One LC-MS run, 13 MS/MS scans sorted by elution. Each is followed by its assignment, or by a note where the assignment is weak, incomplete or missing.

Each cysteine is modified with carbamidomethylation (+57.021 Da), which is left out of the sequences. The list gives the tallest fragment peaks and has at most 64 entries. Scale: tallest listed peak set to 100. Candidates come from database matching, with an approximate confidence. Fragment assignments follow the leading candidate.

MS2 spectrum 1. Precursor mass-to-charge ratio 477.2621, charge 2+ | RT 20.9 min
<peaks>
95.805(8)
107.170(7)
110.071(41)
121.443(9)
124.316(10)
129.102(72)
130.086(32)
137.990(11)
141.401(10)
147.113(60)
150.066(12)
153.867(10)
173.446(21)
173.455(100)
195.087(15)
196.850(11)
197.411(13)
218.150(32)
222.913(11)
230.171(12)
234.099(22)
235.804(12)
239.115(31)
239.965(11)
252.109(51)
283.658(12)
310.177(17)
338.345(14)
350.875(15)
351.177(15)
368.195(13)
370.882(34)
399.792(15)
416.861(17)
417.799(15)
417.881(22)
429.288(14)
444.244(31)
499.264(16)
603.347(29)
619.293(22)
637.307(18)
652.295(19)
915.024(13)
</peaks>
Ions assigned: imm(H) (110.071), y1-H2O+ (129.102), y1-NH3+ (130.086), y1+ (147.113), y2+ (218.150), b3-H2O+ (234.099), b3+ (252.109), b4+ (351.177), y6+ (603.347), b7-H2O+ (619.293), b7+ (637.307)
Candidate peptides:
  GGHVNATVAK (90%)

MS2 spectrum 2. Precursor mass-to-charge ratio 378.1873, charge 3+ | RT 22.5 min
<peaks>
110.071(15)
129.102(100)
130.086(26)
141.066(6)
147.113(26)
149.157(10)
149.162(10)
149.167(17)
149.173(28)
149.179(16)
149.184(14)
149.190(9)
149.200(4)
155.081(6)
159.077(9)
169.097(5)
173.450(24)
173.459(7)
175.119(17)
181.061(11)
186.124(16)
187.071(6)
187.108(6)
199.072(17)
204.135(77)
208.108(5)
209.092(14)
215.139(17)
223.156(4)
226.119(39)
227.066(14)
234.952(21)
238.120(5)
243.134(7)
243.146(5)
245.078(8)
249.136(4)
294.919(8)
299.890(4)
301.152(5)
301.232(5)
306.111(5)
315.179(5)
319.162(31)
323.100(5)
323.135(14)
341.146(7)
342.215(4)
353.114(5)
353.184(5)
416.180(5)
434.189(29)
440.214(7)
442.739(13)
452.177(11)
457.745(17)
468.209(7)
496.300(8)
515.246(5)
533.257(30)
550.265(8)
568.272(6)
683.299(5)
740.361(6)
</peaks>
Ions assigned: y1-H2O+ (129.102), y1-NH3+ (130.086), y1+ (147.113), y2-H2O+ (186.124), y2-NH3+ (187.108), y2+ (204.135), a2+ (215.139), b2+ (243.134), y3-H2O+ (301.152), y3+ (319.162), int NKV (342.215), y4-H2O+ (416.180), y4+ (434.189), y5-H2O+ (515.246), y5+ (533.257)
Candidate peptides:
  IEDNKVDDGK (98%)

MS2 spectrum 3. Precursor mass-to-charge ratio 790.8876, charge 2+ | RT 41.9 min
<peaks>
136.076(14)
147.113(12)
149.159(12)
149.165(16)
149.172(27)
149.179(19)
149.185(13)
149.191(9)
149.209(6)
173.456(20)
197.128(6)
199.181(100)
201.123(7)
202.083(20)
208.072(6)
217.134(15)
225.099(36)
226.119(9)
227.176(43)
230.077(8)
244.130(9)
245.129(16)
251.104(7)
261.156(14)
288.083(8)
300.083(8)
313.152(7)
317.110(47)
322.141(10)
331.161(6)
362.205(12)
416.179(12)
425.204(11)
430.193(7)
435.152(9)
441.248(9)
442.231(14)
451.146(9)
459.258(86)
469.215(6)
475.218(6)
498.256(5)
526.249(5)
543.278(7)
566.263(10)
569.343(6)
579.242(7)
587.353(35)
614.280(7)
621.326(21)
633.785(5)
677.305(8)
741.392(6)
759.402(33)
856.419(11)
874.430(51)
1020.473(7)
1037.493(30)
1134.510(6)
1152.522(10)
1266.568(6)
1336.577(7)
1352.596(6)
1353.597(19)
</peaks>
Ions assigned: nothing assigned
Candidate peptides: no peptide assigned
Part of the spectrum fits: LLSNDYNGDKPTNK (2+), giving y1+ (147.113), b2+ (227.176), y2+ (261.156), y3+ (362.205), y4+ (459.258), b5+ (543.278), y5+ (587.353), y7+ (759.402)

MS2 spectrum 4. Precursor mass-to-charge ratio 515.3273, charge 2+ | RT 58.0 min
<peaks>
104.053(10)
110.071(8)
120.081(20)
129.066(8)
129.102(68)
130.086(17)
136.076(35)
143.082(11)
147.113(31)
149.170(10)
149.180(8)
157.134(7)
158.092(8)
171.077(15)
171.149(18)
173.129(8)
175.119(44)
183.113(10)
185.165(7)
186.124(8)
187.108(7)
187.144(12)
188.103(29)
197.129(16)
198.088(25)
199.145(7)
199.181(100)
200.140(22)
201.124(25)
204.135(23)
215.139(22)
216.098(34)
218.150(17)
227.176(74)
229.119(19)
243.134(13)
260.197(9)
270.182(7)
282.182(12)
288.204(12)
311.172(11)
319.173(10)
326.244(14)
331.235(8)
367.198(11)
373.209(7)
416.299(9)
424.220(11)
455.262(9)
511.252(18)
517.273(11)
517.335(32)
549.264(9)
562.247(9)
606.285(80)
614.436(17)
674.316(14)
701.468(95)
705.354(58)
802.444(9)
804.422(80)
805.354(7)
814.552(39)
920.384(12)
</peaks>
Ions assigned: y1-NH3+ (158.092), y1+ (175.119), a2+ (188.103), b2-H2O+ (198.088), b2+ (216.098), b3-H2O+ (311.172), y3+ (416.299), y5+ (614.436), y6+ (701.468), y7+ (814.552)
Candidate peptides:
  NTISVVLKR (80%)

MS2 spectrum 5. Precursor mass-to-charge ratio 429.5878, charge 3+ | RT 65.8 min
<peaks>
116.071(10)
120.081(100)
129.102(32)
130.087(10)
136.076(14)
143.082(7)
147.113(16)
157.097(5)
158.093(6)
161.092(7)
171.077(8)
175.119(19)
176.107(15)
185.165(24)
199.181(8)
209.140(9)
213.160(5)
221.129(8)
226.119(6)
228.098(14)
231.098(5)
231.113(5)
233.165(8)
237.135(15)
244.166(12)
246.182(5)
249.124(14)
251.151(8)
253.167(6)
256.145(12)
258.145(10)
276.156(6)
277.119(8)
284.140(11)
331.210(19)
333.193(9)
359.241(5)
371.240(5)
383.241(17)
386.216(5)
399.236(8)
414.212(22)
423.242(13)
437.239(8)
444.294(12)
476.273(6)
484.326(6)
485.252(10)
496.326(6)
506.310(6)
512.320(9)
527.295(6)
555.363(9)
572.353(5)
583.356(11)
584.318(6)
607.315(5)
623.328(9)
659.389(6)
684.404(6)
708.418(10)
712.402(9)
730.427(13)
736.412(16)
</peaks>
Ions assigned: y1-H2O+ (129.102), y1-NH3+ (130.087), imm(Y) (136.076), y1+ (147.113), a2+ (185.165), b2+ (213.160), y2+ (246.182), y3+ (383.241), y4+ (496.326), y5+ (659.389), y6+ (730.427)
Candidate peptides:
  IVSTGVAYIHVK (99%)
Another precursor seems to contribute: RQELQEFIAR (3+), giving y1+ (175.119), y3+ (359.241), b3+ (414.212), y4+ (506.310), b4+ (527.295)

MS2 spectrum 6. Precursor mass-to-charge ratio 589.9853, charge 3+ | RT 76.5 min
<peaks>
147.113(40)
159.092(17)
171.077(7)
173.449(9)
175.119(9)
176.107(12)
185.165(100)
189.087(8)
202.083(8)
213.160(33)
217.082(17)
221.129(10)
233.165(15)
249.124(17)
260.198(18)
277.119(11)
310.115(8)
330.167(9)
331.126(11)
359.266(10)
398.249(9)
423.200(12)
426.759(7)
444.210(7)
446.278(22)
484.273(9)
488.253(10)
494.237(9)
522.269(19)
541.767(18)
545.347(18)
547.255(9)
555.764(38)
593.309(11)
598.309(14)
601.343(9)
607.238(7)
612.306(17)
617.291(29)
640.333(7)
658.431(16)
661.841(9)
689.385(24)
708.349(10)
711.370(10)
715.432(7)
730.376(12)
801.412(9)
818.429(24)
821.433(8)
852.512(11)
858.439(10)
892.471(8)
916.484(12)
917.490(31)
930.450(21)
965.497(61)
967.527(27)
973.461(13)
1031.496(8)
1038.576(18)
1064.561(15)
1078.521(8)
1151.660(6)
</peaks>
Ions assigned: nothing assigned
Candidate peptides: no peptide assigned
Part of the spectrum fits: LVFENSELVK (2+), giving y1+ (147.113), b2+ (213.160), y3+ (359.266), y6+ (689.385), y7+ (818.429), y8+ (965.497), y9+ (1064.561)

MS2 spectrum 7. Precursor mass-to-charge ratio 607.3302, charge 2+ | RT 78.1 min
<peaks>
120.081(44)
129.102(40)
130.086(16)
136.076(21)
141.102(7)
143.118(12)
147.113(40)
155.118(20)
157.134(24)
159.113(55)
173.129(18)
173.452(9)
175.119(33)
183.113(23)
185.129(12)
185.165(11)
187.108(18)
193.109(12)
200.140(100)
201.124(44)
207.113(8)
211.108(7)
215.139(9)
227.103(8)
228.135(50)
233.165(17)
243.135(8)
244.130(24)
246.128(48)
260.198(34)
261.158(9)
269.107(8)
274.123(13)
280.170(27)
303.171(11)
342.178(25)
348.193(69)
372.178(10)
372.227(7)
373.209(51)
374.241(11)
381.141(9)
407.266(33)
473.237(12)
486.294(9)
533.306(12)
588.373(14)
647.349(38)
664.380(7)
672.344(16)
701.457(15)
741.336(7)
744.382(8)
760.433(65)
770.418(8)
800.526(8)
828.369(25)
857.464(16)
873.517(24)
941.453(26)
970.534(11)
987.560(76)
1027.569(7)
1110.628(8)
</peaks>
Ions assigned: y1-H2O+ (129.102), y1-NH3+ (130.086), y1+ (147.113), a2+ (200.140), b2-NH3+ (211.108), b2+ (228.135), y2-NH3+ (244.130), y2+ (261.158), b3+ (342.178)
Candidate peptides:
  INNLQLEQNK (40%)

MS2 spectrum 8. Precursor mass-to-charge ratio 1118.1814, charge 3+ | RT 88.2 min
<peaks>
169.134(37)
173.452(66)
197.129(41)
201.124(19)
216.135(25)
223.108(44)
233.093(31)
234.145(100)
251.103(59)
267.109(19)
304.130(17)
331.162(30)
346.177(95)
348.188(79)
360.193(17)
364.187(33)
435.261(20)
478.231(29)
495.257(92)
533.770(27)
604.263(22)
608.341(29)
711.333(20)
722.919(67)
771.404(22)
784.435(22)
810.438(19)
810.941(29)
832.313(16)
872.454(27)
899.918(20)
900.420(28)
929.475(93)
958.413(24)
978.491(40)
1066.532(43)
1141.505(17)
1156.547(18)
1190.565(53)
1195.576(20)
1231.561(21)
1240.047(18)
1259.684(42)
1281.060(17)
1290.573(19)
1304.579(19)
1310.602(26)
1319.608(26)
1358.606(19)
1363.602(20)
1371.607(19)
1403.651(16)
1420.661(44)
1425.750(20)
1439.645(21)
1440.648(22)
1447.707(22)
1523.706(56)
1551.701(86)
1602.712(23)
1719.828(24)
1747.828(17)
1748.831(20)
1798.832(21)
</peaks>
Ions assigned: nothing assigned
Candidate peptides: no peptide assigned
Part of the spectrum fits: YSLVEETRPDETMPVYEDEHGTYIFNSK (3+), giving y2+ (234.145), b2+ (251.103), y3+ (348.188), b3+ (364.187), y4+ (495.257), y5+ (608.341), y6+ (771.404), y7+ (872.454), y8+ (929.475), b8+ (978.491), y9+ (1066.532), b10+ (1190.565), y10+ (1195.576), y11+ (1310.602), b11+ (1319.608), b12+ (1420.661), y12+ (1439.645), b13+ (1551.701), y13+ (1602.712), b15+ (1747.828), y15+ (1798.832)

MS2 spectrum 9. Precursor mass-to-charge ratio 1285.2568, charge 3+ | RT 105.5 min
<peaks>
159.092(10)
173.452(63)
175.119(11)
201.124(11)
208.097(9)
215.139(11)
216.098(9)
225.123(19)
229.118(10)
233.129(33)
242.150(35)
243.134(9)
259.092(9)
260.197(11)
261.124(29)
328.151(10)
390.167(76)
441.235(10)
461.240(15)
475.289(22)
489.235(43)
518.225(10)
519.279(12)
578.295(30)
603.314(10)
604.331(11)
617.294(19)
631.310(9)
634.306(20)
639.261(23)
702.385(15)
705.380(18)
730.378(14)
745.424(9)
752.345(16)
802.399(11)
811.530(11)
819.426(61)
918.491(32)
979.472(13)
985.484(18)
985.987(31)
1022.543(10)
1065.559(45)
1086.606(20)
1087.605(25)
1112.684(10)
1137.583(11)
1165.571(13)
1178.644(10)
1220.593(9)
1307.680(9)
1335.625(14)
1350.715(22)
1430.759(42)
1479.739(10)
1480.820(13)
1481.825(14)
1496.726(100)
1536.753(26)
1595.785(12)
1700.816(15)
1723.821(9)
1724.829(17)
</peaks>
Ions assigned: b2-NH3+ (225.123), b2+ (242.150), y2+ (260.197), int PTE (328.151), int PTEL (441.235), y4+ (475.289), int PTELH (578.295), y5+ (604.331), y6+ (705.380), y8+ (918.491), y9+ (1065.559)
Candidate peptides:
  LQPTELHPEM[Oxidation]ATLDCGTCNFGGDEVFVNTENTIK (60%)

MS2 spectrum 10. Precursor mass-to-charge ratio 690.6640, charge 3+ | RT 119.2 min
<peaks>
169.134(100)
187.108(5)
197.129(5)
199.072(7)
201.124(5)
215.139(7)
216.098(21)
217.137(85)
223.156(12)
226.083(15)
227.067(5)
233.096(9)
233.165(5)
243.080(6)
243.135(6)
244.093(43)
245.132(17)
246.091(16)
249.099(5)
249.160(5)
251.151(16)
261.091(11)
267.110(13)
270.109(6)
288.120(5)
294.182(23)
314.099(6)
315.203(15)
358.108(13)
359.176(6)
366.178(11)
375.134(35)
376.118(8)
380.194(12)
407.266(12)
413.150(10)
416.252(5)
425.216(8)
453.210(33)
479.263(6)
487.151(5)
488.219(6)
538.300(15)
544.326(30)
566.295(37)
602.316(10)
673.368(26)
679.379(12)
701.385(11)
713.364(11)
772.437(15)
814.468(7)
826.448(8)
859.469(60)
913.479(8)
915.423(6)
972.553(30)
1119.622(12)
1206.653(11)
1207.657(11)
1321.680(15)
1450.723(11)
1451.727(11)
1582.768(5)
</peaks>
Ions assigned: nothing assigned
Candidate peptides: no reliable match
Part of the spectrum fits: IMNEMEDSFLSVEHIFK (3+), giving b2+ (245.132), y2+ (294.182), b3+ (359.176), y3+ (407.266), b4+ (488.219), y4+ (544.326), y5+ (673.368), y6+ (772.437), y7+ (859.469), y8+ (972.553), y9+ (1119.622), y10+ (1206.653), y11+ (1321.680), y12+ (1450.723)

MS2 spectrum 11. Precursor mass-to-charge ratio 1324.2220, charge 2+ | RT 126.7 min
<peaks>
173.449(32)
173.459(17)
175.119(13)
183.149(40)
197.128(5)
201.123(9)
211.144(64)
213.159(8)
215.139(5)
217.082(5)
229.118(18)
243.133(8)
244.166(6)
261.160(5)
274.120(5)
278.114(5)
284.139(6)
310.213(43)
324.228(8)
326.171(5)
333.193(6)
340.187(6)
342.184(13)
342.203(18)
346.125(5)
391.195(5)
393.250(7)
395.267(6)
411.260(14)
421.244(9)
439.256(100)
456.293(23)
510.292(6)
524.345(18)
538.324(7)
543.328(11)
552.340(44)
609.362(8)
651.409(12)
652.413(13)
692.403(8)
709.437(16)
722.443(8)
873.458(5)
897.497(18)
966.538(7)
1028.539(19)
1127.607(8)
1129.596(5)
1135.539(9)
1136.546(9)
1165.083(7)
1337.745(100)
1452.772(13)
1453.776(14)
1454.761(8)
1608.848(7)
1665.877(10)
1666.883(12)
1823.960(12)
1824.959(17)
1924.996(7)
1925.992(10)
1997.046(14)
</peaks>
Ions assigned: nothing assigned
Candidate peptides: unassigned

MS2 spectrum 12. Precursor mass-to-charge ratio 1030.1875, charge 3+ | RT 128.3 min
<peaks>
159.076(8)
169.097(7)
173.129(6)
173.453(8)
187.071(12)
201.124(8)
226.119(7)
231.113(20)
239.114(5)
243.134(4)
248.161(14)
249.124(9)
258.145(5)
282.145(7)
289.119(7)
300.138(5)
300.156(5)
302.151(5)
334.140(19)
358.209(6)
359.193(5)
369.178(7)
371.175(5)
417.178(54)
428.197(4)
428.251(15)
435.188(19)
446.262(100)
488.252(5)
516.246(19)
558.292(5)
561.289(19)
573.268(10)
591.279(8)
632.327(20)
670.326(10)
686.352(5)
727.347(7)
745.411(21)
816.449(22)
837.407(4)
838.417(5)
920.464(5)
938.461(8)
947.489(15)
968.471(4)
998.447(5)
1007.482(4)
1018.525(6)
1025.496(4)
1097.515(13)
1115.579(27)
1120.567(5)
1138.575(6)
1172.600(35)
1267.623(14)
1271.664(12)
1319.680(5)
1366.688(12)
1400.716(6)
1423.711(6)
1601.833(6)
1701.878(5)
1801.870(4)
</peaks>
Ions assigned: nothing assigned
Candidate peptides: not identified

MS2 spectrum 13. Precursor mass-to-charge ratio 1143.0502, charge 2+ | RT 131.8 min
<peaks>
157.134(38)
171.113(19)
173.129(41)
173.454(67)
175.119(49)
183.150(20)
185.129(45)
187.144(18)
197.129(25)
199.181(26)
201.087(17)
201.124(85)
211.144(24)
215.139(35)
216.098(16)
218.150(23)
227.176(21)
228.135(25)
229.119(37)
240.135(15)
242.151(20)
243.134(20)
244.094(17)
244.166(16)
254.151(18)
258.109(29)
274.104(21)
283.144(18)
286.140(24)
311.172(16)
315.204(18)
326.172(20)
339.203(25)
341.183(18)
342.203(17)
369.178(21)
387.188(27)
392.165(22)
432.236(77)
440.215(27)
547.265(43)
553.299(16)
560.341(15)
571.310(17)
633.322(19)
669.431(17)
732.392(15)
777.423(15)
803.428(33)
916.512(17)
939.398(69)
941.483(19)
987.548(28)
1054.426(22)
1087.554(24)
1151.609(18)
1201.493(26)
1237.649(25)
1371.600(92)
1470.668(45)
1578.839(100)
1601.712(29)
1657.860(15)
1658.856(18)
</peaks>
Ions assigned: nothing assigned
Candidate peptides: no confident match

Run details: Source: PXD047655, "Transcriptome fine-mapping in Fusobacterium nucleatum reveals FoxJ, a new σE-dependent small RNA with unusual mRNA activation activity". Source organism: Fusobacterium nucleatum subsp. nucleatum ATCC 23726. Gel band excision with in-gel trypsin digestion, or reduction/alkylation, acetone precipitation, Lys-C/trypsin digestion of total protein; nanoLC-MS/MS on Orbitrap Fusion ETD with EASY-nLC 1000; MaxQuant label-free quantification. The sample: strain: ATCC 23726; material: cells; genome: NZ_CP028109.1. The digestion used trypsin. Instrument used: Orbitrap Fusion. Fragmentation used: HCD.